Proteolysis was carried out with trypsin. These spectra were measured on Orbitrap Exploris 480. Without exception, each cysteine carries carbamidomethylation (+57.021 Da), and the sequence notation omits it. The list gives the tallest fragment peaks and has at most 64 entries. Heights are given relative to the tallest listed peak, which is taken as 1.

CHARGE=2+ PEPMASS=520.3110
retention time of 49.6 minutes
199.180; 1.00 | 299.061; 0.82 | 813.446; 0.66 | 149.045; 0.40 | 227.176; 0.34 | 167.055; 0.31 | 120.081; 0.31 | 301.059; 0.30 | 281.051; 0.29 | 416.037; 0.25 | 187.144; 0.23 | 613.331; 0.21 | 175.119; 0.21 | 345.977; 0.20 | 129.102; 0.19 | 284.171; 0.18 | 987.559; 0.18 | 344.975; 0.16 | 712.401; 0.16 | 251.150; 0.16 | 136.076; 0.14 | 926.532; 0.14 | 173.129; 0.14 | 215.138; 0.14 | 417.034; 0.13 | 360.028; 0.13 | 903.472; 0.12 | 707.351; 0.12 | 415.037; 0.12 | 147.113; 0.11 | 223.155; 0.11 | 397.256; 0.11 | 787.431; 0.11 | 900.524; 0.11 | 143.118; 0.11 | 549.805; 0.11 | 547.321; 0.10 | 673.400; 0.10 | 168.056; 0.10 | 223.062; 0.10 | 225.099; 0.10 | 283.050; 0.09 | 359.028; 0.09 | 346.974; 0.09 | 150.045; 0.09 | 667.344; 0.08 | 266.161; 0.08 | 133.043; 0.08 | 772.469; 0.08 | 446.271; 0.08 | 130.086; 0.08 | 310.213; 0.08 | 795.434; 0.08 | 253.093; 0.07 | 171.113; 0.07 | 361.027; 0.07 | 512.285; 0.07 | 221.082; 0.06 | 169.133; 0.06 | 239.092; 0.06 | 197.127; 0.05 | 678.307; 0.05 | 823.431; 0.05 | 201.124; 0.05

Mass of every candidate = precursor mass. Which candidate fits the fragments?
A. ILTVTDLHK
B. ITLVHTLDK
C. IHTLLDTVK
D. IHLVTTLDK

A, ILTVTDLHK. Matched b and y ions per candidate: 9 for A, 5 for B, 3 for C and 3 for D.

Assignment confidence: 99%
Annotation: {"129.102": "y1-H2O", "130.086": "y1-NH3", "147.113": "y1", "199.180": "a2", "227.176": "b2", "266.161": "y2-H2O", "284.171": "y2", "310.213": "b3-H2O", "397.256": "y3", "512.285": "y4", "613.331": "y5", "712.401": "y6", "795.434": "y7-H2O", "813.446": "y7", "926.532": "y8"}